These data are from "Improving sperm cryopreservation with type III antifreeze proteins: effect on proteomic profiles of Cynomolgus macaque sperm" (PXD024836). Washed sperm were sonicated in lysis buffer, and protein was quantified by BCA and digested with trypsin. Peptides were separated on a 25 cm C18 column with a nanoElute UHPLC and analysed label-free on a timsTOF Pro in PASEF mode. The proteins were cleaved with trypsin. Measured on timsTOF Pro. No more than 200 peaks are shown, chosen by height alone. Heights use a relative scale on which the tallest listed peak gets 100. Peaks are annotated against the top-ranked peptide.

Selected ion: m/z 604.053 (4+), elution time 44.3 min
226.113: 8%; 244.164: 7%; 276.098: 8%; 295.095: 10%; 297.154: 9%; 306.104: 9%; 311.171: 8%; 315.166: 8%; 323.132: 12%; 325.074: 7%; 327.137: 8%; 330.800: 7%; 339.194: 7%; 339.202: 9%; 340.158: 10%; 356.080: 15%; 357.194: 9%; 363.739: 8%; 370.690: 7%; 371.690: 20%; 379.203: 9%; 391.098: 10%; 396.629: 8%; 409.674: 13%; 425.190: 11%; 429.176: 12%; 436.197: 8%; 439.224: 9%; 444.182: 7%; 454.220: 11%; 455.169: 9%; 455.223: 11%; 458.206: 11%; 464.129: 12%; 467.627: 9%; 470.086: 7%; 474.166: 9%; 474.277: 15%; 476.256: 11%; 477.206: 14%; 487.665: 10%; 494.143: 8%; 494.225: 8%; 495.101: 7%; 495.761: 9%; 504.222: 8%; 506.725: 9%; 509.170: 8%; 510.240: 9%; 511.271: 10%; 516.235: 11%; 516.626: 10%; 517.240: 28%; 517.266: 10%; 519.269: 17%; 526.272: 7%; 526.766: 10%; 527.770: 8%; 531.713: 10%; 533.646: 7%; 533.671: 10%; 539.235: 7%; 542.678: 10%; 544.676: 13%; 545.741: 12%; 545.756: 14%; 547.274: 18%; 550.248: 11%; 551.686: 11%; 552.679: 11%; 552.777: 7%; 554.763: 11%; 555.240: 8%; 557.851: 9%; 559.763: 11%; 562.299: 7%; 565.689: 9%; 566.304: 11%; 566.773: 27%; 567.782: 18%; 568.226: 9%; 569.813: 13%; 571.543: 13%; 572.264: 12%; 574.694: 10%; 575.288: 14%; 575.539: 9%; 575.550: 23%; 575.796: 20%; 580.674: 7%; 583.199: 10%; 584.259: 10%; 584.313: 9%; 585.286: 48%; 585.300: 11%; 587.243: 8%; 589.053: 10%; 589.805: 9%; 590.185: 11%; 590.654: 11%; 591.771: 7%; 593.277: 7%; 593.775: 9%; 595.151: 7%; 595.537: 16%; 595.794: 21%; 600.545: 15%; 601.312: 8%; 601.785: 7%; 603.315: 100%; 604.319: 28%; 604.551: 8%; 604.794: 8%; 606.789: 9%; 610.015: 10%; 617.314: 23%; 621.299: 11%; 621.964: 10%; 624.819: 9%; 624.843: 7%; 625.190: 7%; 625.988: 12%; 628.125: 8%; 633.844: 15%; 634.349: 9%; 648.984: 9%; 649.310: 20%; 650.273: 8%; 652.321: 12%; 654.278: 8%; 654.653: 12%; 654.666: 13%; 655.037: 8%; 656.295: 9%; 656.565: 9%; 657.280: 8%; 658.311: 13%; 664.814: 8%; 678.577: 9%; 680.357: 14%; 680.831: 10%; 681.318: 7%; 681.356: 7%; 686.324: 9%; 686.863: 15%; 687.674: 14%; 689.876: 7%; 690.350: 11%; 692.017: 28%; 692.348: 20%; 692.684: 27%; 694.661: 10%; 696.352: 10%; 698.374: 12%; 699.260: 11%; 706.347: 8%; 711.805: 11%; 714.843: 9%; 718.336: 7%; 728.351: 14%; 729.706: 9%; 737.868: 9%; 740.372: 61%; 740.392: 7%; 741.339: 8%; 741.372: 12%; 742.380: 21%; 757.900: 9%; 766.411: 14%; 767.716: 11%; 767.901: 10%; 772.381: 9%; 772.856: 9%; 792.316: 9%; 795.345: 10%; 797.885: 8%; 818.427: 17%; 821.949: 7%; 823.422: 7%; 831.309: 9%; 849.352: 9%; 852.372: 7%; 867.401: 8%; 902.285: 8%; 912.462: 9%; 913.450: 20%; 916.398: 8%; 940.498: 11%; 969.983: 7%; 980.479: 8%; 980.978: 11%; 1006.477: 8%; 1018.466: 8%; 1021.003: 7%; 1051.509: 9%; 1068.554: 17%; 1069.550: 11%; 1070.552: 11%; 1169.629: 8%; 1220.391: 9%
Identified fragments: 323.132 = b3-NH3 | 340.158 = b3 | 370.690 = y5^2 | 474.277 = y3 | 510.240 = b8^2 | 511.271 = y12^3 | 519.269 = y16^4 | 526.272 = y8-NH3^2 | 575.539 = y18^4 | 575.796 = y9-NH3^2 | 584.313 = y9^2 | 585.300 = y4-H2O | 624.843 = y10-H2O^2 | 633.844 = y10^2 | 634.349 = y10^2 iso1 | 664.814 = b11-NH3^2 | 692.017 = y16^3 | 692.348 = y16^3 iso1 | 692.684 = y16^3 iso2 | 728.351 = b12-H2O^2 | 740.372 = y5 | 741.372 = y5 iso1 | 757.900 = y12-NH3^2 | 766.411 = y12^2 | 912.462 = y14^2 | 940.498 = y7 | 980.978 = y15^2 | 1051.509 = y8-NH3 | 1068.554 = y8 | 1069.550 = y8 iso1 | 1070.552 = y8 iso2
Match: NPQLHYEHQVVQSLHELWR
ID confidence: 99%
Formula: C109H161N33O30 | Matched intensity: 19% | Precursor neutral mass: 2412.183 Da | Residues the ladder does not order: P2-Q3, Y6-E7, S13-L14, H15-E16, L17-R19